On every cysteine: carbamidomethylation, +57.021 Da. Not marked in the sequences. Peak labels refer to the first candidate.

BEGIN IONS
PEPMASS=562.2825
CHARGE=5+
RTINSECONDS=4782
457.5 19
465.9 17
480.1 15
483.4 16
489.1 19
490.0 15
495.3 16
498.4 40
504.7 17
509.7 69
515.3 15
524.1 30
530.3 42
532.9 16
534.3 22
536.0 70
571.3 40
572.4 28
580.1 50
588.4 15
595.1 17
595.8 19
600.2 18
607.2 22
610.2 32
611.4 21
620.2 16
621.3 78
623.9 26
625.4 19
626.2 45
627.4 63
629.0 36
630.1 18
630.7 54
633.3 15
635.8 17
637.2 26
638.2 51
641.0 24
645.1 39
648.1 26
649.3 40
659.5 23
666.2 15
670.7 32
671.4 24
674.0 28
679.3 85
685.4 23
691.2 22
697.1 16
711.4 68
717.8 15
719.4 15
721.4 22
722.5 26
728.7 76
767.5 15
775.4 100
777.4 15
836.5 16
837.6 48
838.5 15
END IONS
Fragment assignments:
ion	m/z
y5	638.2
y17^3	679.3
b5	626.2
b4 or y8^2	498.4
Best hit: DRPEQFGGRMVFKTYEEVEKAYK (99%)
Modifications: none; Formula: C126H191N33O38S; Monoisotopic mass: 2806.3748 Da; Precursor mass error: +0.5 ppm; Matched intensity: 11%; Backbone bonds with an ion: 3 of 22; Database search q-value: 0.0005; From protein: Tyrosine--tRNA ligase, cytoplasmic (tys1, O14055); Measured neutral mass: 2806.376 Da; Order not fixed by the main ion series: D1-Q5, G7-V18, E19-K23

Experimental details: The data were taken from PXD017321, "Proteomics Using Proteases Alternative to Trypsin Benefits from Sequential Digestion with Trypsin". This sample is of Schizosaccharomyces pombe OY26 origin. Recorded for this sample: strain: oy26; material: whole cell lysate; extract: in-gel digest with AspN. Proteins were digested with Asp-N. Fragmentation was carried out by CID, with LTQ Orbitrap Elite as the instrument. Fragment masses are of low resolution, good to about 0.5 m/z.